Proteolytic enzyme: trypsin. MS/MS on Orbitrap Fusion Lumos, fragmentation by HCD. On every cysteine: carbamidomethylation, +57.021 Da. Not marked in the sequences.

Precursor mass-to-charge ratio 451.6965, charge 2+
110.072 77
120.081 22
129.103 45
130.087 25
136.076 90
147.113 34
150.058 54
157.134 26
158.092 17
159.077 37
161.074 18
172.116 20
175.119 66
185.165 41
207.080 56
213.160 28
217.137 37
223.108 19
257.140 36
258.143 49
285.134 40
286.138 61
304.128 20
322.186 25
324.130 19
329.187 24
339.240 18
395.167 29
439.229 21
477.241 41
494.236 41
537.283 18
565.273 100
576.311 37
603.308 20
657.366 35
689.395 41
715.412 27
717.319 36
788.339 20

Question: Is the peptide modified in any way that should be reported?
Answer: None.

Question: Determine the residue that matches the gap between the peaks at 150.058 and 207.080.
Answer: Observed 57.022, residue mass 57.021, matched to glycine (G).

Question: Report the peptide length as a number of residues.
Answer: 9 amino acid residues.

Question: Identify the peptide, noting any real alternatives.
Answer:
  HGEAVAMGM [secure, 99%]

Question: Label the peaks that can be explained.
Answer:
| m/z | ion |
|---|---|
| 110.072 | imm. H |
| 150.058 | y1 |
| 207.080 | y2 |
| 324.130 | b3 |
| 395.167 | b4 |
| 494.236 | b5 |
| 565.273 | b6 |

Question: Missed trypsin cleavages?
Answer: No, none.

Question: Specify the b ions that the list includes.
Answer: b3, b4, b5 and b6.